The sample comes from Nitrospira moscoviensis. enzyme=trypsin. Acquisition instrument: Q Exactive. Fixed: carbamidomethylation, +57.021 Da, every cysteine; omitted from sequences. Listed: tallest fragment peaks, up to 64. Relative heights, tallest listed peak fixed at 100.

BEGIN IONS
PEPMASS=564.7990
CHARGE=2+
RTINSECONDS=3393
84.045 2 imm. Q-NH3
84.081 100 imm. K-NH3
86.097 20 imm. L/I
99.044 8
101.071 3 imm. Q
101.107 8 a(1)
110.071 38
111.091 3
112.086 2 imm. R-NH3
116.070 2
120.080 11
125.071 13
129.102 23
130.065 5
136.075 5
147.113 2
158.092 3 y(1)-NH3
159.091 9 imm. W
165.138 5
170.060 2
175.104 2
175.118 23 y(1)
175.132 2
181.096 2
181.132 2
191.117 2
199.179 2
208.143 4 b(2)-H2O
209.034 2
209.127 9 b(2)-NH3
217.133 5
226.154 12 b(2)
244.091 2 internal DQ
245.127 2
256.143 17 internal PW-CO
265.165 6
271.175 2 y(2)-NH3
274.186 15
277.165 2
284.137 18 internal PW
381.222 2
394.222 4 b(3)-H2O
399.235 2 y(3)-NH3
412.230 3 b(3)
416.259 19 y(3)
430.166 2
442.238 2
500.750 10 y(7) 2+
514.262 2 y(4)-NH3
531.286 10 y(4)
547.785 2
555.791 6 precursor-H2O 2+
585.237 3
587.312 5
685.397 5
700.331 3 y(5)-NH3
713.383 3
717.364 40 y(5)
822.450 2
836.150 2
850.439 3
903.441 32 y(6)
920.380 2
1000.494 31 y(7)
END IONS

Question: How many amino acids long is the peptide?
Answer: It has 8 residues.

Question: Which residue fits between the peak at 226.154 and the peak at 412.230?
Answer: Gap of 186.076 observed, consistent with residue mass 186.079 for tryptophan (W).

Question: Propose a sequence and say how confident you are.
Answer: KPWWDQIR
Estimated probability: 99%

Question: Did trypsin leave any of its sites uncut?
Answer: No, none.